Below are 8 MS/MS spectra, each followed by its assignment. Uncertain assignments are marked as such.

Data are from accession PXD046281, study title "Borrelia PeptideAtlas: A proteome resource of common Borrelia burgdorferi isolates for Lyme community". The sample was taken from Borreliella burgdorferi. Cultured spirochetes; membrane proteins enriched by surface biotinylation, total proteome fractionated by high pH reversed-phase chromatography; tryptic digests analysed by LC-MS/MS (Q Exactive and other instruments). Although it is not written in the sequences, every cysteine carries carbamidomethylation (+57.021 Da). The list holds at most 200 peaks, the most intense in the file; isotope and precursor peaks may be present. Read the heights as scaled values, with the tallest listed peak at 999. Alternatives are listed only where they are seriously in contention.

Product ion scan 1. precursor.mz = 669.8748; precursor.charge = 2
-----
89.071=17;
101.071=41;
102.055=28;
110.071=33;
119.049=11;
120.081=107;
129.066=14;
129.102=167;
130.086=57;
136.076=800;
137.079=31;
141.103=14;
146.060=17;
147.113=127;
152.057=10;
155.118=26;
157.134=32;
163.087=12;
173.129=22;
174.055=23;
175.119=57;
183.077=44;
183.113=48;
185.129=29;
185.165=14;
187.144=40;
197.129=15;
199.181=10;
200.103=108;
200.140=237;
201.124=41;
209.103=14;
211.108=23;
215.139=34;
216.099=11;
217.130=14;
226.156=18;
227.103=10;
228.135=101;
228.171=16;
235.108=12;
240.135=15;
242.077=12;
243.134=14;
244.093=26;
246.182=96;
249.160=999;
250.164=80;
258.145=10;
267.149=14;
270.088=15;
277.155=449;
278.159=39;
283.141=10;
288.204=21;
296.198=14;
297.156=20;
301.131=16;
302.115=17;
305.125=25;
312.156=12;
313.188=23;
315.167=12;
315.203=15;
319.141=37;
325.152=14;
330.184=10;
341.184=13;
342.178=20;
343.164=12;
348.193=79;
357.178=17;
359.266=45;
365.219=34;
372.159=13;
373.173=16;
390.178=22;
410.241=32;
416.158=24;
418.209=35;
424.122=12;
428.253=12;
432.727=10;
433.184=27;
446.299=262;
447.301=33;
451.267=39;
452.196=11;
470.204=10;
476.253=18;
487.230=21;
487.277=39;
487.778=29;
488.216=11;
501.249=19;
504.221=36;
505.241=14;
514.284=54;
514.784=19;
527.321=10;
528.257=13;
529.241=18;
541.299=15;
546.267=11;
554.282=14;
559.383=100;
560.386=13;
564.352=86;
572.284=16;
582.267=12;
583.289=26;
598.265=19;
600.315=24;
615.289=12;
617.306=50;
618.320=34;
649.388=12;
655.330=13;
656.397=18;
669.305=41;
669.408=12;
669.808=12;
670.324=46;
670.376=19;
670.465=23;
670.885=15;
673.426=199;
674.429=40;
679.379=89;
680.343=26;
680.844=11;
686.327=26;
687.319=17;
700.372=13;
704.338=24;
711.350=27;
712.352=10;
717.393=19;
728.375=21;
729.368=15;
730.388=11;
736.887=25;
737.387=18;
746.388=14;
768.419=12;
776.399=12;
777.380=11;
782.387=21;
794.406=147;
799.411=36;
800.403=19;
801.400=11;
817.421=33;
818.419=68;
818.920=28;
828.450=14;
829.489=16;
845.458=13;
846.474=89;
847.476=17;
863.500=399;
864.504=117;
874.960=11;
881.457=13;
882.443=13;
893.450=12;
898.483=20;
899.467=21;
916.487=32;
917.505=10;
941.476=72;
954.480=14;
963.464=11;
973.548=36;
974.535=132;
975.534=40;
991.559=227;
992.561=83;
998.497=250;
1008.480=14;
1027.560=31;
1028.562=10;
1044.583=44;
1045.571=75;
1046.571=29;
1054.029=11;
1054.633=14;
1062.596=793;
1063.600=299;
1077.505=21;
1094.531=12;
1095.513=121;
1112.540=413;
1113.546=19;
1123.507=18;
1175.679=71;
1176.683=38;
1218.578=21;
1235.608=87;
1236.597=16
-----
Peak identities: no ion series assigned
What it could be: no peptide assigned

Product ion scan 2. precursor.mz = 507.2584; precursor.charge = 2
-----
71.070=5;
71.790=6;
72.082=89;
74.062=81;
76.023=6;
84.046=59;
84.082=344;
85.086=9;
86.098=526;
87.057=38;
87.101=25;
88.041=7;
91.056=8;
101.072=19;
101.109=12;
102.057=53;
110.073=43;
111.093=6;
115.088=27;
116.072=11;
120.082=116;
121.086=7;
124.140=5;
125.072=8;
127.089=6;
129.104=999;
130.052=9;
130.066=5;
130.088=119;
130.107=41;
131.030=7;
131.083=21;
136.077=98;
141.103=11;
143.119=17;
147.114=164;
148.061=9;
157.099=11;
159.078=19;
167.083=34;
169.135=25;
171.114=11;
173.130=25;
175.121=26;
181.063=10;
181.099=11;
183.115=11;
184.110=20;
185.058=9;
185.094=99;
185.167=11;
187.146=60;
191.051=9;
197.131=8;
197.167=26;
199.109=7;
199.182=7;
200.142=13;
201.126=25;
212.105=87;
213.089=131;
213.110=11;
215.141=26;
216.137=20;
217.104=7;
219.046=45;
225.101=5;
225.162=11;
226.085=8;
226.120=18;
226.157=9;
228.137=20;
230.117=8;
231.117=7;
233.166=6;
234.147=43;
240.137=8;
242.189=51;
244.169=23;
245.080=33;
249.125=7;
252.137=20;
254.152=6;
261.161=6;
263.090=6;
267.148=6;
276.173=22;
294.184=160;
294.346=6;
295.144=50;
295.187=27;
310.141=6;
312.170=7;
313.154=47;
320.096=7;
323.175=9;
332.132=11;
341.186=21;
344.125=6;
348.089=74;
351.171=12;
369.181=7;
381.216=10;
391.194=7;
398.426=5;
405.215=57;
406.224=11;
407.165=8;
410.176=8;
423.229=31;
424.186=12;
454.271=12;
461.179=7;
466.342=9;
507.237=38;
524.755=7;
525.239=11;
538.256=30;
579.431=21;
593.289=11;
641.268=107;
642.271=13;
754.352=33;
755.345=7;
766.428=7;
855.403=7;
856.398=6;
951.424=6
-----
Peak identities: no ion series assigned
What it could be: none found

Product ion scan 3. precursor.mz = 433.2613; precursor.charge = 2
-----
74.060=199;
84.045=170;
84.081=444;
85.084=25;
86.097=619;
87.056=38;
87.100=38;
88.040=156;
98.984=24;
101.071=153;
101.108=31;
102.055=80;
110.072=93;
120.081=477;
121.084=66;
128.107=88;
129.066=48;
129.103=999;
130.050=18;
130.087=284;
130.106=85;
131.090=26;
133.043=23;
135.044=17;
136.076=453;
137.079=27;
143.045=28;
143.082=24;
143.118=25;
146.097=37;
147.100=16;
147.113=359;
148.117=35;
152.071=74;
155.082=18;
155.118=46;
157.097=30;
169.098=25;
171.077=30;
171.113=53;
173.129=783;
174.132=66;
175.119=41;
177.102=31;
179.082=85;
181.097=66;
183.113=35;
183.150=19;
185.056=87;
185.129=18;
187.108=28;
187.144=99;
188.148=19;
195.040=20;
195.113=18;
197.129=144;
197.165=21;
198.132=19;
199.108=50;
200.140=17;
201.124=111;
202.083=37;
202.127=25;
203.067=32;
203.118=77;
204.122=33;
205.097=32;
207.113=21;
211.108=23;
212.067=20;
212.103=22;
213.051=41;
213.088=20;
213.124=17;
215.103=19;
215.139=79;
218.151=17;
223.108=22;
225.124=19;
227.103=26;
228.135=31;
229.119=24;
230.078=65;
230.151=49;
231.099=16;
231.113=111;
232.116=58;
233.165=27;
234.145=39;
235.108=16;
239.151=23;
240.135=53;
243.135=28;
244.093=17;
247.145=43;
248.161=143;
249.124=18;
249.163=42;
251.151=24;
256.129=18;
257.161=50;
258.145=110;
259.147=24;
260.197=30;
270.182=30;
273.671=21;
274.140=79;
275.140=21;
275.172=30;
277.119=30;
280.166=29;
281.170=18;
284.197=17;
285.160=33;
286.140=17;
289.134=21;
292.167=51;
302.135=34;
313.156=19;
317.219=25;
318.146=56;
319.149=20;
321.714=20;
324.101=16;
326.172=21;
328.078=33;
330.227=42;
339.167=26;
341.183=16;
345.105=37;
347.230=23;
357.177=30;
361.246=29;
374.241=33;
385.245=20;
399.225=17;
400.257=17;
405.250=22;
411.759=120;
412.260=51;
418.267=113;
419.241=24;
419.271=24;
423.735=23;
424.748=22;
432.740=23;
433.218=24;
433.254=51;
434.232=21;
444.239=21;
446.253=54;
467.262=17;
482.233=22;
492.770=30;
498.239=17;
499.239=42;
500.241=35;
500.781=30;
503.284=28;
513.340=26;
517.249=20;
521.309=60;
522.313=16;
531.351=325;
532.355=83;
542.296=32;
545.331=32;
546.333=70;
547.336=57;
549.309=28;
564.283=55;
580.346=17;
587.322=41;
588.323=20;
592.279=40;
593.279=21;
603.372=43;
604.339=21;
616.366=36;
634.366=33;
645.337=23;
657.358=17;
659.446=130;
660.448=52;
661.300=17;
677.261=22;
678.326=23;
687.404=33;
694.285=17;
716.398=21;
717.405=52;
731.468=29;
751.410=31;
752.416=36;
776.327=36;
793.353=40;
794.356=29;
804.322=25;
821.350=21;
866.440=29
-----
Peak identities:
m/z 147.113: y1
m/z 248.161: y2
m/z 361.246: y3
m/z 418.267: y4
m/z 531.351: y5
m/z 659.446: y6
m/z 330.227: y6^2+
m/z 129.103: y1-H2O
m/z 130.087: y1-NH3
m/z 230.151: y2-H2O
m/z 400.257: y4-H2O
m/z 201.124: y4-NH3^2+
m/z 513.340: y5-H2O
m/z 321.714: y6-NH3^2+
m/z 284.197: int(LGL)
m/z 385.245: int(LGLT)
m/z 74.060: Imm-T
m/z 84.081: Imm-K-NH3
m/z 86.097: Imm-L/I
m/z 101.108: Imm-K
m/z 136.076: Imm-Y
m/z 85.084: Imm-K-NH3 M+1
m/z 87.100: Imm-L/I M+1
m/z 130.106: y1-H2O M+1
m/z 131.090: y1-NH3 M+1
m/z 137.079: Imm-Y M+1
m/z 148.117: y1 M+1
m/z 249.163: y2 M+1
m/z 419.271: y4 M+1
m/z 532.355: y5 M+1
m/z 660.448: y6 M+1
What it could be: {"[Acetyl]-YKLGLTK via the M+1 peak": "90%"}
Elemental formula: C41H69N9O11; Share of listed intensity explained: 39%; Residues the ladder does not order: none

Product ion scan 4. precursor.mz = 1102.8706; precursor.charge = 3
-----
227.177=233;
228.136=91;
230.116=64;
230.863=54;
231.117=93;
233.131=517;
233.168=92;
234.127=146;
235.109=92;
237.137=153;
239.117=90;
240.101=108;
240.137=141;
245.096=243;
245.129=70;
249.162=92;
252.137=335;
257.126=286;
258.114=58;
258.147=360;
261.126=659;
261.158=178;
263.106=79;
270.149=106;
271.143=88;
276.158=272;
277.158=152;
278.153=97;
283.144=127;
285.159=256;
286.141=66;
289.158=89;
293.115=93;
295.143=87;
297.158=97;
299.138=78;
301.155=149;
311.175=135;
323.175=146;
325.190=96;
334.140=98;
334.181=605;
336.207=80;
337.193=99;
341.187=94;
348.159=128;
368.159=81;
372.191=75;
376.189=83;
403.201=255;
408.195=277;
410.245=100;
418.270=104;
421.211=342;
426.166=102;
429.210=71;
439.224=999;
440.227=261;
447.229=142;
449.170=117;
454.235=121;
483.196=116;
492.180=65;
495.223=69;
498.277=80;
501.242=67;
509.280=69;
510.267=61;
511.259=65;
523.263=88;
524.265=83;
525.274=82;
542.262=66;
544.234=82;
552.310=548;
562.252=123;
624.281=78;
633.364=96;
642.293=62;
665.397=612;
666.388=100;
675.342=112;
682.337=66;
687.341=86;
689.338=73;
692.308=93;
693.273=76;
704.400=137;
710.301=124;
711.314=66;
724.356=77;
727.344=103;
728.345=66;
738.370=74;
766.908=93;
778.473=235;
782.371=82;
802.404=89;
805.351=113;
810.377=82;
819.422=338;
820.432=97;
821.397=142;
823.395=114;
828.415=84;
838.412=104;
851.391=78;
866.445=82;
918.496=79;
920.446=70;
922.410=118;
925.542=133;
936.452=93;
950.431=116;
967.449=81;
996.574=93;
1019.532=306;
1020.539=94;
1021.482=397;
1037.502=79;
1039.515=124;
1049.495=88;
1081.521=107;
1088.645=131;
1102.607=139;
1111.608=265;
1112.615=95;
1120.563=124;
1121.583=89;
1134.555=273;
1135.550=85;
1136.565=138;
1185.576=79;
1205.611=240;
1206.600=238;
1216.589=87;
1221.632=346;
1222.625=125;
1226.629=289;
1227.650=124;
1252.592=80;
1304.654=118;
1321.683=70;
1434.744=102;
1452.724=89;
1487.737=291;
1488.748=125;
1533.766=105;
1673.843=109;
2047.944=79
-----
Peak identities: no ion series assigned
What it could be: no confident match

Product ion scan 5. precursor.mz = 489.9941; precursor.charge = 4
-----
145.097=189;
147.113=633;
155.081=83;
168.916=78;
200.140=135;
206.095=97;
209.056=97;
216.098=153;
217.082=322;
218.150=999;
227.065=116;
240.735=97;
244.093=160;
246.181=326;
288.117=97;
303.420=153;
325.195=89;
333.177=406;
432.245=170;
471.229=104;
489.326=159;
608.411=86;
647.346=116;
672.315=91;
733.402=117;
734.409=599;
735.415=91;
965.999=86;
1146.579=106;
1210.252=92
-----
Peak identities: no ion series assigned
What it could be: no peptide assigned

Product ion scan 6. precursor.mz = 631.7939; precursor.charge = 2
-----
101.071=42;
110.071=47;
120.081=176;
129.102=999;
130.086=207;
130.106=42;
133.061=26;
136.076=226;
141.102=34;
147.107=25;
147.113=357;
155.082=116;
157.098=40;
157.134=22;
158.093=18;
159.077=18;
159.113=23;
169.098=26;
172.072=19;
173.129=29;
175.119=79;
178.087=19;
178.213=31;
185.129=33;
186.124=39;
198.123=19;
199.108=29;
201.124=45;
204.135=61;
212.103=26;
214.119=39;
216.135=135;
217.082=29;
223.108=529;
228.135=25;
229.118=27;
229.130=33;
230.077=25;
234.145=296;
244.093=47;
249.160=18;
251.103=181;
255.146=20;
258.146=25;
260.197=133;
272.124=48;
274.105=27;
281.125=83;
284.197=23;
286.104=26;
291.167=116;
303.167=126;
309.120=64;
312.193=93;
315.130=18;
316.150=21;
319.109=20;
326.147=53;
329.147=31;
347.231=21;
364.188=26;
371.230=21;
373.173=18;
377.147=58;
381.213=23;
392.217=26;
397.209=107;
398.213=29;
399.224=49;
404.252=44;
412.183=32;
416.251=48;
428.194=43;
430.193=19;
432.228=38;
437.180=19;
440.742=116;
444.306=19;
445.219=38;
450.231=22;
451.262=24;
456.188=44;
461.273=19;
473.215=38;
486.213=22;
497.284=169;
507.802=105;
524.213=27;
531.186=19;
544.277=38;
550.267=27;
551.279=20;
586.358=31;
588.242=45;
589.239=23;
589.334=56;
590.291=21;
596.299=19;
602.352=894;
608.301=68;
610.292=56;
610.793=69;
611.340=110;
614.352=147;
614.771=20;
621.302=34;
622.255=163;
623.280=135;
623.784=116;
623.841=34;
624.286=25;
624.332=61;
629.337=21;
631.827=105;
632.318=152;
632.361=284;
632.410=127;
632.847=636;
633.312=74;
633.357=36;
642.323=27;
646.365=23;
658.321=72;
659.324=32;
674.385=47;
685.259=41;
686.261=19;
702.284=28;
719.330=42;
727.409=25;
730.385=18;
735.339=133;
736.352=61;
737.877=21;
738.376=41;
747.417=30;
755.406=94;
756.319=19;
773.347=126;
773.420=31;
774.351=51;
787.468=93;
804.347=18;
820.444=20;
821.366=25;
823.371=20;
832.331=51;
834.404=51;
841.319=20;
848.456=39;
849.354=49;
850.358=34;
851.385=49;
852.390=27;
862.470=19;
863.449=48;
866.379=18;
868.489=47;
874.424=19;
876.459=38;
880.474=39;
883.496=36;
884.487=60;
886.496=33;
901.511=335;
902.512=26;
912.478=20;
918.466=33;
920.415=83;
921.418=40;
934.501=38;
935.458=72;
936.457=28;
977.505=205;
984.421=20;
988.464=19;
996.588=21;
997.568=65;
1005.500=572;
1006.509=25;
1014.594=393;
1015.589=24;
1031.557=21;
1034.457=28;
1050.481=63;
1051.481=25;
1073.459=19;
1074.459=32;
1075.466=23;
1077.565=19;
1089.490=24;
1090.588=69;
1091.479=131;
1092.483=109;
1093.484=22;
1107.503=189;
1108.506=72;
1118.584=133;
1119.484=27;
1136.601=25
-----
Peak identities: no ion series assigned
What it could be: unidentified

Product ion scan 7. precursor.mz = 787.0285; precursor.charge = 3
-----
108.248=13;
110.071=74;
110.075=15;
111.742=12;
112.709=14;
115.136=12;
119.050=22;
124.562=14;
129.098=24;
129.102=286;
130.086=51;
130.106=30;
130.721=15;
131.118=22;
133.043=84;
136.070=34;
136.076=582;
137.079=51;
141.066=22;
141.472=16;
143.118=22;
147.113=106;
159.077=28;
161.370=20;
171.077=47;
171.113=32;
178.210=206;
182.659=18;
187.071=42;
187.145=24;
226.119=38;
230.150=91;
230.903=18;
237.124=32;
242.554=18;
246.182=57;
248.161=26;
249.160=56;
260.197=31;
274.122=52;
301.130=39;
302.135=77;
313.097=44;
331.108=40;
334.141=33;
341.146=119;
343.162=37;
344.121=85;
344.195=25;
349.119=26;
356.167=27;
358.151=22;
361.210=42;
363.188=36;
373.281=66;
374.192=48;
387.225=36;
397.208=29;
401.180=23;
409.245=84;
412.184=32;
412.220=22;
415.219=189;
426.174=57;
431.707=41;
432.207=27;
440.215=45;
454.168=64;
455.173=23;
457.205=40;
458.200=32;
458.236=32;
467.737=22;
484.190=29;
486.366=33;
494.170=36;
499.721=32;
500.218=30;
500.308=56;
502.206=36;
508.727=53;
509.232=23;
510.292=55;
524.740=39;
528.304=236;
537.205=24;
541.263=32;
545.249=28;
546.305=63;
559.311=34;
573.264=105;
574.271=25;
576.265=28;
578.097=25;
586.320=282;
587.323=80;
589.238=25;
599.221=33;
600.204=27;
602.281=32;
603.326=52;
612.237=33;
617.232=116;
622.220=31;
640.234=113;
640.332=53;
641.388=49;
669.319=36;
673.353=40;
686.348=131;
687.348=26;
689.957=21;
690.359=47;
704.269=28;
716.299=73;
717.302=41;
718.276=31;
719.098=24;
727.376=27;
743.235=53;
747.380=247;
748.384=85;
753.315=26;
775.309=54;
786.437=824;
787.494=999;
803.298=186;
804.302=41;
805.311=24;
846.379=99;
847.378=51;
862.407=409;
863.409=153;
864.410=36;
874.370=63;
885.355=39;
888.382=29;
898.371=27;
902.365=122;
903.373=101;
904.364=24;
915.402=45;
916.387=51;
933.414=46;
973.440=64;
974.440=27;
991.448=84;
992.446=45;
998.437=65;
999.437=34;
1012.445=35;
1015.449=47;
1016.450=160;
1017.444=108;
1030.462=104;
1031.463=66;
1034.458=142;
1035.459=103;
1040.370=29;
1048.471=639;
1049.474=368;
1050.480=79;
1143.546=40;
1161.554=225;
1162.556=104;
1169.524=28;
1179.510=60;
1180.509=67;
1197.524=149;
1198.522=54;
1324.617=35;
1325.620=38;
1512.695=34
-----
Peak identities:
m/z 147.113: y1
m/z 246.182: y2
m/z 409.245: y3
m/z 546.305: y4
m/z 603.326: y5
m/z 690.359: y6
m/z 747.380: y7
m/z 374.192: y7^2+
m/z 862.407: y8
m/z 431.707: y8^2+
m/z 991.448: y9
m/z 1048.471: y10
m/z 524.740: y10^2+
m/z 1161.554: y11
m/z 1324.617: y12
m/z 1512.695: y14
m/z 230.150: b2
m/z 344.195: b3
m/z 458.236: b4
m/z 573.264: b5
m/z 686.348: b6
m/z 846.379: b7
m/z 933.414: b8
m/z 1034.458: b9
m/z 1197.524: b10
m/z 129.102: y1-H2O
m/z 130.086: y1-NH3
m/z 973.440: y9-H2O
m/z 1030.462: y10-H2O
m/z 1143.546: y11-H2O
m/z 669.319: b6-NH3
m/z 915.402: b8-H2O
m/z 916.387: b8-NH3
m/z 458.200: b8-H2O^2+
m/z 1016.450: b9-H2O
m/z 508.727: b9-H2O^2+
m/z 1179.510: b10-H2O
m/z 898.371: b17-NH3^2+
m/z 1169.524: a10
m/z 143.118: int(IG-CO)
m/z 159.077: int(GE-CO)
m/z 171.113: int(IG)
m/z 187.071: int(GE)
m/z 274.122: int(IC)
m/z 301.130: int(HY)
m/z 331.108: int(CST-H2O)
m/z 343.162: int(NDI)
m/z 344.121: int(NND)
m/z 349.119: int(CST)
m/z 358.151: int(GHY)
m/z 457.205: int(NNDI)
m/z 110.071: Imm-H
m/z 133.043: Imm-C(cam)
m/z 136.076: Imm-Y
m/z 130.106: y1-H2O M+1
m/z 137.079: Imm-Y M+1
m/z 432.207: y8^2+ M+1
m/z 509.232: b9-H2O^2+ M+1
m/z 574.271: b5 M+1
m/z 687.348: b6 M+1
m/z 748.384: y7 M+1
m/z 847.378: b7 M+1
m/z 863.409: y8 M+1
m/z 864.410: y8 M+2
m/z 974.440: y9-H2O M+1
m/z 992.446: y9 M+1
m/z 1017.444: b9-H2O M+1
m/z 1031.463: y10-H2O M+1
m/z 1035.459: b9 M+1
m/z 1049.474: y10 M+1
m/z 1050.480: y10 M+2
m/z 1162.556: y11 M+1
m/z 1180.509: b10-H2O M+1
m/z 1198.522: b10 M+1
m/z 1325.620: y12 M+1
What it could be: {"TKNNDICSTYIGEN[Deamidated]GSGHYVK via the M+1 peak": "99%"}
Elemental formula: C99H152N28O37S; Share of listed intensity explained: 52%; Residues the ladder does not order: T1-K2

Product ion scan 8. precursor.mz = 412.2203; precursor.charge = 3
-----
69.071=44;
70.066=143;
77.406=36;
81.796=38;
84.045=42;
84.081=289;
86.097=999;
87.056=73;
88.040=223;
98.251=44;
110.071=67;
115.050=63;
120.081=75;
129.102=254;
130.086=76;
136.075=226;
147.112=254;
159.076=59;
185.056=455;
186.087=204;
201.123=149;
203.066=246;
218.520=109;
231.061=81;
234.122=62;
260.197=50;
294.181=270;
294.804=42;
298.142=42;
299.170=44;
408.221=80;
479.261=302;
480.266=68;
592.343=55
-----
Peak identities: no ion series assigned
What it could be: no confident match